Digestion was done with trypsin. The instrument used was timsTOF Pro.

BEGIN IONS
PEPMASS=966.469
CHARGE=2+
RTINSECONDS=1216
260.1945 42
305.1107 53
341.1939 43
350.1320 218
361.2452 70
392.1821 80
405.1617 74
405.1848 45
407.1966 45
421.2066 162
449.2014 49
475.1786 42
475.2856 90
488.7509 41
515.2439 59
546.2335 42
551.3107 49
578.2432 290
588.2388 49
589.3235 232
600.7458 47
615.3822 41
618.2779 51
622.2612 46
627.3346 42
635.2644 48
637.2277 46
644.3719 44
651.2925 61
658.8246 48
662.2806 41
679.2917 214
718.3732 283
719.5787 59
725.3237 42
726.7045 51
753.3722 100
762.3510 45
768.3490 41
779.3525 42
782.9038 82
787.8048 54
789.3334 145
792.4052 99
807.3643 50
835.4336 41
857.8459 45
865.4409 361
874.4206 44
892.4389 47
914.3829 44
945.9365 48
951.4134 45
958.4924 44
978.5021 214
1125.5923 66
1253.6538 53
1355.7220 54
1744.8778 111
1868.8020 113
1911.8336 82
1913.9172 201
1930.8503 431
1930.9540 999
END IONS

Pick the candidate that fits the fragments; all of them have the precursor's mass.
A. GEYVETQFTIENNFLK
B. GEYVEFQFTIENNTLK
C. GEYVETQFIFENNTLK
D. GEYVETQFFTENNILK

C
Matched b and y fragment ions: 9 for A, 9 for B, 14 for C and 9 for D.

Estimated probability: 0.99
Fragment assignments: 260.1945 y2, 361.2452 y3, 475.2856 y4, 589.3235 y5, 718.3732 y6, 865.4409 y7, 1125.5923 y9, 1253.6538 y10, 627.3346 y10^2, 350.1320 b3, 449.2014 b4, 578.2432 b5, 679.2917 b6, 807.3643 b7, 782.9038 y13-H2O^2, 789.3334 b7-H2O, 421.2066 a4, 651.2925 a6, 779.3525 a7, 392.1821 EYV internal